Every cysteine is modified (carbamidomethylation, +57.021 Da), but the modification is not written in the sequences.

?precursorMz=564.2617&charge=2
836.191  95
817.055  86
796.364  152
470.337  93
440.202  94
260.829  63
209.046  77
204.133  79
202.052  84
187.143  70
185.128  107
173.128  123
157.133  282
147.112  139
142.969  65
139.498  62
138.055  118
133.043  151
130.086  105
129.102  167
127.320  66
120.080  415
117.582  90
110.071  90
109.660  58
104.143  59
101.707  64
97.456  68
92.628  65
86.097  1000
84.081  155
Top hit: IAM[+15.9949]FCNVEK, probability 0.90
Monoisotopic mass: 1126.5151 Da
Mass error: -5.5 ppm
Bond coverage: 3 of 8
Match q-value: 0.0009
Measured neutral mass: 1126.509 Da
Order not fixed by the main ion series: I1-A2, F4-E8
Peak identities: 84.081 = immonium K-NH3 | 86.097 = immonium L/I | 120.080 = immonium F | 129.102 = y1-H2O | 130.086 = y1-NH3 | 133.043 = immonium C(cam) | 147.112 = y1 | 157.133 = a2 | 185.128 = b2 | 796.364 = y6

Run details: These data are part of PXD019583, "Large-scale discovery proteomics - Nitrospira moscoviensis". Taxonomy: Nitrospira moscoviensis. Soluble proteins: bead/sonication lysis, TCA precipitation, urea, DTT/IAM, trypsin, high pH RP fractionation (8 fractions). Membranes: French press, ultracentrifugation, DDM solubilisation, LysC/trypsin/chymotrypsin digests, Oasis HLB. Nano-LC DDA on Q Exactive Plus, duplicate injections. Sample conditions: run type: fraction series; strain: M-1; genome: NZ_CP011801.1; material: cells; medium: NOB mineral salts medium with nitrite; setting: membrane bioreactor, steady state; extract: soluble protein fraction, high pH reversed-phase fractionated; fraction: high pH fraction 5. Protease used: trypsin.